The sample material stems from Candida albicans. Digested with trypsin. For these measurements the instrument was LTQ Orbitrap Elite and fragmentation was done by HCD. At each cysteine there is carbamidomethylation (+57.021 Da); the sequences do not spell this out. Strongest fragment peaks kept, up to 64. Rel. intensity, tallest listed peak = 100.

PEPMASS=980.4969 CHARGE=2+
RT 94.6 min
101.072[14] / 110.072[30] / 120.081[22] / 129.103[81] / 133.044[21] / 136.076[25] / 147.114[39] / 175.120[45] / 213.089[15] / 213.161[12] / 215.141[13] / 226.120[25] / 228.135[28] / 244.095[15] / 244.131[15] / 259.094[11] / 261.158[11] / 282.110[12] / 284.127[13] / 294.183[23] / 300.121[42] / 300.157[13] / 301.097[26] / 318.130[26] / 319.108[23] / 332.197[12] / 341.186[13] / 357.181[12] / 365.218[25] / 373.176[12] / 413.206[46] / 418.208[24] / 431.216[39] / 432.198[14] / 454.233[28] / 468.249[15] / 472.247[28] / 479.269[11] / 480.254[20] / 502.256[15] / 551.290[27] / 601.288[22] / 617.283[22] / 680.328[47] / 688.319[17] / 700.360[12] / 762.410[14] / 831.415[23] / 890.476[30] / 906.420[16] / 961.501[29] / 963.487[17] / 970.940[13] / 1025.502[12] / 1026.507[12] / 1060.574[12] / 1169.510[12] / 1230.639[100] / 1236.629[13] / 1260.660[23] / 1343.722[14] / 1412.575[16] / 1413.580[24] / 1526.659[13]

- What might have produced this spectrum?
  (+42.01)-SDKVEVAEVAPLPDASYK, probability 0.85

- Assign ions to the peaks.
  129.10 y1-H2O; 680.33 y6; 147.11 y1; 890.48 y8; 961.50 y9; 472.25 b4; 454.23 b4-H2O; 136.08 immonium Y; 1260.66 y12; 601.29 b5; 468.25 y4; 284.13 PDA internal; 300.16 EVA internal; 1060.57 y10; 373.18 b3; 700.36 b6

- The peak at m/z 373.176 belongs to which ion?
  The peak at m/z 373.176 is b3: the first 3 residues (SDK), charge 1+.

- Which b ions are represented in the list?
  b3, b4, b5 and b6.